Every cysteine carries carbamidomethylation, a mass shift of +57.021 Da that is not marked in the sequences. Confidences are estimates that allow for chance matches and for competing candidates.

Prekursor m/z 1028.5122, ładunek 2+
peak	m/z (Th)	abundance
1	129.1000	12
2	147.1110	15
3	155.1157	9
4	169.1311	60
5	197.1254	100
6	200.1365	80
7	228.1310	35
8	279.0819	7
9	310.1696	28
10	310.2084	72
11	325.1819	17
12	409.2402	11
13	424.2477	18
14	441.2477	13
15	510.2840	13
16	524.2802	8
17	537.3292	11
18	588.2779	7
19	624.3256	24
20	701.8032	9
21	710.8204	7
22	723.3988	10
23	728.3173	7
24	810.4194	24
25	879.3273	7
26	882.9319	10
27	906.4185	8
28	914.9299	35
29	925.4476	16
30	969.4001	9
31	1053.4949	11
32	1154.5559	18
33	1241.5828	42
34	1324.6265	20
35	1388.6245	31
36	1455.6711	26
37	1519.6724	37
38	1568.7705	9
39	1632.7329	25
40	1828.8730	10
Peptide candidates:
1. NIPVIMM(+15.99)STQDSVNTVYK (very high)
Modifications: oxidation on M7; Mass error: +4.0 ppm; Cleavages seen: 16 of 17; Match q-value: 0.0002; Measured neutral mass: 2055.010 Da
Peak assignments: 147.1110: y1, 310.1696: y2, 409.2402: y3, 510.2840: y4, 624.3256: y5, 723.3988: y6, 810.4194: y7, 925.4476: y8, 1053.4949: y9, 1154.5559: y10, 1241.5828: y11, 1388.6245: y12, 1519.6724: y13, 1632.7329: y14, 1828.8730: y16, 914.9299: y16++, 228.1310: b2, 325.1819: b3, 424.2477: b4, 537.3292: b5, 129.1000: y1-H2O, 1324.6265: y12-CH4SO, 882.9319: y16-CH4SO++, 906.4185: y16-NH3++, 200.1365: a2, 169.1311: int(PV-CO), 197.1254: int(PV), 310.2084: int(IPV), 441.2477: int(PVIM), 588.2779: int(PVIMM(+15.99))

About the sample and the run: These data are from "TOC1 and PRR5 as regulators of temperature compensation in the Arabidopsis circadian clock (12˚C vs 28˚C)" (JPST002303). The sample was obtained from Arabidopsis thaliana. enzyme=trypsin. How were the spectra acquired? On Orbitrap Exploris 480, using HCD.